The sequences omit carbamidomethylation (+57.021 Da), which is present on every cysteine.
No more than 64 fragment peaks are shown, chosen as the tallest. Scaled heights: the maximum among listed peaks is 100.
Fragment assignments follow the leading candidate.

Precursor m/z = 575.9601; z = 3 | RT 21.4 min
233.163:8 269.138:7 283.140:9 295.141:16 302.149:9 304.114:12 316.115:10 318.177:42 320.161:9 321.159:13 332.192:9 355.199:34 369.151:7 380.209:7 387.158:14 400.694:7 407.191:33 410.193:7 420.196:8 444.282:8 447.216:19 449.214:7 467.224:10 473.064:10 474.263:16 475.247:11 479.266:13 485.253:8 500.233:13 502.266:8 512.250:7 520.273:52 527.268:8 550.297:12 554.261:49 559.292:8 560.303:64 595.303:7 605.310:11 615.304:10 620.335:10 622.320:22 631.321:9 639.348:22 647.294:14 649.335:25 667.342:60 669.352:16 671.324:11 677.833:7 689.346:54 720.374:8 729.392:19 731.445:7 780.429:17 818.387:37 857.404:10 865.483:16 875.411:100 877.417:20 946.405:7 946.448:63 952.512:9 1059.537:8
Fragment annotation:
y3 +GNK: 318.18
y4 +E: 447.22
y5 +L: 560.30
y6 +E: 689.35
y7 +E: 818.39
y8 +G: 875.41
y9 +A: 946.45
y10 +I: 1059.54
b5: 520.27
b6 +F: 667.34
b7 +I: 780.43
y7-H2O²⁺: 400.69
y8-H2O: 857.40
b4-H2O: 355.20
b5-H2O: 502.27
b6-H2O: 649.34
a6: 639.35
int. FF: 295.14
int. TAF-H2O: 302.15
int. GEE: 316.12
int. TAF: 320.16
int. STAF: 407.19
int. AFFI: 479.27
Assignment: ISTAFFIAGEELEGNK (99%)
Modified residues: none; Molecular formula: C78H120N18O26; Monoisotopic mass: 1724.8621 Da; Matched intensity: 60%; Bonds covered: 9 of 15; From protein: Uncharacterized peptidase YFR006W (YFR006W, P43590); Taxon: Saccharomyces cerevisiae

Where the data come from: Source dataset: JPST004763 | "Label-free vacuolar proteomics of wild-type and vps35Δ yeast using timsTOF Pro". The sample originates from Saccharomyces cerevisiae. Experimental condition: strain: BY4741; material: isolated vacuoles; genotype: vps35 deletion; time: stationary phase. Proteolytic enzyme: trypsin. MS instrument: timsTOF Pro.